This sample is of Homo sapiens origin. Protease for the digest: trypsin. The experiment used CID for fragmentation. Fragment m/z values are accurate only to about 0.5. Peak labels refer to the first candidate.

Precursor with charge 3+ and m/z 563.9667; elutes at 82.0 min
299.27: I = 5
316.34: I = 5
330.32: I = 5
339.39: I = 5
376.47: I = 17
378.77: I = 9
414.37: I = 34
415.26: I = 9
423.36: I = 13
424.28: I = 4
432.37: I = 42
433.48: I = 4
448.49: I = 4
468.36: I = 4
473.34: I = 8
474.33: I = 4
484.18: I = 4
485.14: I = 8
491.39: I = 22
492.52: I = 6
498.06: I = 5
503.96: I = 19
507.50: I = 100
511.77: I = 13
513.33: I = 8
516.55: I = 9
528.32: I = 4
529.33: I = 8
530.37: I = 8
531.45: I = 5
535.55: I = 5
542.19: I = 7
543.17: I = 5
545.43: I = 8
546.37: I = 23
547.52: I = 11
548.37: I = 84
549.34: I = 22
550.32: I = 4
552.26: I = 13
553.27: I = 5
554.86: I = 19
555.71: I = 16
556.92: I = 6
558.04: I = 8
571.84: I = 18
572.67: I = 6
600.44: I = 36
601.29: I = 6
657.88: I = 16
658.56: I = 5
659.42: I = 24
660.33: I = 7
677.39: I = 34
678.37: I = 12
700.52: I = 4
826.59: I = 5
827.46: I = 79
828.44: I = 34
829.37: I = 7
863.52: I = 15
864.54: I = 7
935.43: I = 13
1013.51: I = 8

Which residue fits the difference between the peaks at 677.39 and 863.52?
A residue mass of 186.08, that of tryptophan (W), matches the observed gap of 186.13.

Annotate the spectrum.
376.47 -> y1 +K[TMT6plex] | 491.39 -> y2 +D | 548.37 -> y3 +G | 677.39 -> y4 +E | 863.52 -> y5 +W | 432.37 -> y5(2+) | 516.55 -> y7(2+) +PA | 545.43 -> b3 +[TMT6plex]-LSD | 659.42 -> b4 +N | 378.77 -> b5(2+) +P | 827.46 -> b6 +A | 414.37 -> b6(2+) | 1013.51 -> b7 +W | 507.50 -> b7(2+) | 571.84 -> b8(2+) +E | 600.44 -> b9(2+) +G | 657.88 -> b10(2+) +D | 473.34 -> y2-H2O | 530.37 -> y3-H2O | 423.36 -> y5-H2O(2+) | 558.04 -> p-H2O(3+) | 492.52 -> y2 iso1 | 549.34 -> y3 iso1 | 660.33 -> b4 iso1 | 678.37 -> y4 iso1 | 828.44 -> b6 iso1 | 864.54 -> y5 iso1

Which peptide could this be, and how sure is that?
[TMT6plex]-LSDNPAWEGDK[TMT6plex] - 99%

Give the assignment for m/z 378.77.
m/z 378.77 represents b5(2+), namely the first 5 residues (LSDNP), charge 2+.

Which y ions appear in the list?
y1, y2, y3, y4, y5 and y7.

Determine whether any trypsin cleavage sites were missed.
No site was missed.

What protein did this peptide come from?
Replication termination factor 2 (RTF2, Q9BY42), residues 93 to 103.